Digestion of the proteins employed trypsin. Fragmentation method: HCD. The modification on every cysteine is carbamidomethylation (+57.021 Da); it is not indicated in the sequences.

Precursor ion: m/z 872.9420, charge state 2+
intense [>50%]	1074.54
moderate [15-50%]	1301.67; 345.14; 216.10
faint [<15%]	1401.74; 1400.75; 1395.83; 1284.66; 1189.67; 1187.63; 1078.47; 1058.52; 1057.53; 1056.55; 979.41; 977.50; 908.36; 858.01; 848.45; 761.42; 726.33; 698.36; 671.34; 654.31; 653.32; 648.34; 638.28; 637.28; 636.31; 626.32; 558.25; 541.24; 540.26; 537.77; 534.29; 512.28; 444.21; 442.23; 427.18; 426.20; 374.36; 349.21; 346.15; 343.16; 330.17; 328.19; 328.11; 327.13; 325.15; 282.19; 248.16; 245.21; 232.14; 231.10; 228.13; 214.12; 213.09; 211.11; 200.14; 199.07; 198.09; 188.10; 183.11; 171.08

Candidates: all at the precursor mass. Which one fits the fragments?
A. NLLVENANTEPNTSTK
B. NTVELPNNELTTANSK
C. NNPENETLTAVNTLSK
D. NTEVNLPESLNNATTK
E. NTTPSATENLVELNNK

D - NTEVNLPESLNNATTK.

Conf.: 99%
Ion assignments: 188.10 is a2 | 198.09 is b2-H2O | 199.07 is b2-NH3 | 200.14 is internal NL-CO | 213.09 is internal TE-H2O | 214.12 is internal VN | 216.10 is b2 | 228.13 is internal NL | 231.10 is internal TE | 248.16 is y2 | 325.15 is internal EVN-H2O | 327.13 is b3-H2O | 328.11 is b3-NH3 | 330.17 is internal TEV | 343.16 is internal EVN | 345.14 is b3 | 349.21 is y3 | 426.20 is b4-H2O | 427.18 is b4-NH3 | 444.21 is b4 | 534.29 is y5 | 537.77 is y10^2 | 541.24 is b5-NH3 | 558.25 is b5 | 648.34 is y6 | 653.32 is b6-H2O | 654.31 is b6-NH3 | 671.34 is b6 | 761.42 is y7 | 848.45 is y8 | 977.50 is y9 | 1057.53 is y10-NH3 | 1074.54 is y10 | 1187.63 is y11 | 1284.66 is y12-NH3 | 1301.67 is y12 | 1400.75 is y13